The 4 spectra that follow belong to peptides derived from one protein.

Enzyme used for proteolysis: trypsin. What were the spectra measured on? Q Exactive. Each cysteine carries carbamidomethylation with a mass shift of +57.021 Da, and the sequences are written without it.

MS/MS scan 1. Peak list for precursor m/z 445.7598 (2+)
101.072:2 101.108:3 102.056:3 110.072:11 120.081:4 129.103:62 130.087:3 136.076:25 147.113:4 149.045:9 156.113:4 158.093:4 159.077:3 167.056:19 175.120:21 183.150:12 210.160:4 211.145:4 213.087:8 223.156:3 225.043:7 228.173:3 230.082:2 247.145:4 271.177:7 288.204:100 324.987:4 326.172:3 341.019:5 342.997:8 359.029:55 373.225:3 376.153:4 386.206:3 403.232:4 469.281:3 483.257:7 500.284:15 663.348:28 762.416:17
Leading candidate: KVYPDLR (very high)
Peak labels:
mz,ion
175.120,y1
288.204,y2
403.232,y3
500.284,y4
663.348,y5
762.416,y6
228.173,b2
158.093,y1-NH3
271.177,y2-NH3
386.206,y3-NH3
483.257,y4-NH3
210.160,b2-H2O
211.145,b2-NH3
373.225,b3-H2O
101.108,a1
213.087,internal PD
326.172,internal PDL
376.153,internal YPD
136.076,immonium Y

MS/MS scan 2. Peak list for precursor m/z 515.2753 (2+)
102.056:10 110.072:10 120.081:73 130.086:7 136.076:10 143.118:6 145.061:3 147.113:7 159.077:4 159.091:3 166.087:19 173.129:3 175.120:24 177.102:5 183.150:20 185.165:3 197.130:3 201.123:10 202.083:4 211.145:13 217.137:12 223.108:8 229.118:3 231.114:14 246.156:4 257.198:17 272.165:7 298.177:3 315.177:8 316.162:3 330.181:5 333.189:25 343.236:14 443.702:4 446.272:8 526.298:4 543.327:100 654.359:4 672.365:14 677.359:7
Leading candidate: [Gln->pyro-Glu]-QFVEPISAR (very high)
Peak labels:
mz,ion
175.120,y1
246.156,y2
333.189,y3
446.272,y4
543.327,y5
272.165,y5^2
672.365,y6
315.177,y3-H2O
316.162,y3-NH3
526.298,y5-NH3
654.359,y6-H2O
231.114,a2
330.181,a3
159.077,internal SA
173.129,internal IS-CO
183.150,internal PI-CO
201.123,internal IS
211.145,internal PI
229.118,internal VE
298.177,internal PIS
102.056,immonium E
120.081,immonium F

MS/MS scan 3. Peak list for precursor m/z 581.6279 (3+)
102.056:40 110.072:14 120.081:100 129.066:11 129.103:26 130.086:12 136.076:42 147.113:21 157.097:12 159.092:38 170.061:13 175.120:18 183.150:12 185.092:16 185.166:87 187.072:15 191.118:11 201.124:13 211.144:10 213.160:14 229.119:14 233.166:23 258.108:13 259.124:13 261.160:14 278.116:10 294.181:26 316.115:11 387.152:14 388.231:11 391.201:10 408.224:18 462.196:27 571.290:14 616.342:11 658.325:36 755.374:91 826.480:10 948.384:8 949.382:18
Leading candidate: LFAGEEVELPSYNFK (very high)
Peak labels:
mz,ion
147.113,y1
294.181,y2
408.224,y3
571.290,y4
658.325,y5
755.374,y6
261.160,b2
129.103,y1-H2O
130.086,y1-NH3
391.201,y3-NH3
233.166,a2
129.066,internal AG
157.097,internal PS-CO
183.150,internal LP-CO
185.092,internal PS
187.072,internal GE
201.124,internal EV-CO
211.144,internal LP
229.119,internal EV
258.108,internal AGE
278.116,internal YN
316.115,internal GEE
387.152,internal AGEE
462.196,internal PSYN
102.056,immonium E
120.081,immonium F
136.076,immonium Y

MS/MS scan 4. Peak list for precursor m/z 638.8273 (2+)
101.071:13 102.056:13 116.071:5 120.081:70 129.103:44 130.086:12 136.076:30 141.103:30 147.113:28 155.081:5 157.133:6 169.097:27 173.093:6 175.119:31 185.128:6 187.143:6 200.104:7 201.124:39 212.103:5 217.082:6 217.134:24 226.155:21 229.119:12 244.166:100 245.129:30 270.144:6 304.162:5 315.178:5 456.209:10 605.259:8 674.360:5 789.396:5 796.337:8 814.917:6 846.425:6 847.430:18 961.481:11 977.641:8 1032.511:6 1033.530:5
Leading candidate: FPATADTDTLPK (very high)
Peak labels:
mz,ion
147.113,y1
244.166,y2
674.360,y6
789.396,y7
961.481,y9
1032.511,y10
245.129,b2
129.103,y1-H2O
130.086,y1-NH3
226.155,y2-H2O
217.134,a2
141.103,internal PA-CO
155.081,internal AT-H2O
169.097,internal PA
173.093,internal AT
217.082,internal DT
270.144,internal PAT
456.209,internal PATAD
120.081,immonium F

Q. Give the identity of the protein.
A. AAA+ ATPase domain-containing protein (HMPREF9195_02261, A0AA87NSS3, Treponema medium).

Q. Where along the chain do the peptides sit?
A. QFVEPISAR (15-23), KVYPDLR (86-92), FPATADTDTLPK (207-218), LFAGEEVELPSYNFK (358-372).

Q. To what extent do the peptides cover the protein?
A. Covered: 43 of 550 residues = 8%.